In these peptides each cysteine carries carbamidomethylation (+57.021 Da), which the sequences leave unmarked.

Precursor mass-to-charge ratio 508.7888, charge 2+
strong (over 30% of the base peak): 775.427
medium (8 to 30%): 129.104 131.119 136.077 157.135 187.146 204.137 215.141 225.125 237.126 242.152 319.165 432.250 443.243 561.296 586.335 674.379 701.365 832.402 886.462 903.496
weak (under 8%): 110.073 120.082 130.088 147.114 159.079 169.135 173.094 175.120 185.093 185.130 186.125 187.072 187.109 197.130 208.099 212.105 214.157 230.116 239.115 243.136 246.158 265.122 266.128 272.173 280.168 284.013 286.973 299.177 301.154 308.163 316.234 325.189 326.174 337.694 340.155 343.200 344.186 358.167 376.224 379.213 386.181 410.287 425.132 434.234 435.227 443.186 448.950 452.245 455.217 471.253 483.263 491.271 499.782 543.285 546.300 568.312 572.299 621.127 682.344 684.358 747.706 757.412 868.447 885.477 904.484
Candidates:
  IQTIELDGK - very high, 99%
Mass error: +7.9 ppm | Explained intensity: 68% | Neutral mass: 1015.563 Da | Order not fixed by the main ion series: none
Annotation:
mz,ion
147.114,y1
204.137,y2
319.165,y3
432.250,y4
561.296,y5
674.379,y6
337.694,y6^2
775.427,y7
903.496,y8
452.245,y8^2
242.152,b2
343.200,b3
129.104,y1-18
130.088,y1-17
186.125,y2-18
187.109,y2-17
301.154,y3-18
543.285,y5-18
757.412,y7-18
379.213,y7-18^2
885.477,y8-18
886.462,y8-17
443.243,y8-18^2
225.125,b2-17
325.189,b3-18
326.174,b3-17
214.157,a2
499.782,parent-18^2
187.146,int. TI-28
197.130,int. TI-18
212.105,int. QT-18
215.141,int. TI
230.116,int. QT
243.136,int. IE
340.155,int. ELD-18
344.186,int. TIE
358.167,int. ELD
471.253,int. IELD

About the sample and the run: Origin (species): Homo sapiens. The enzyme used for digestion was trypsin. Fragmentation technique: HCD.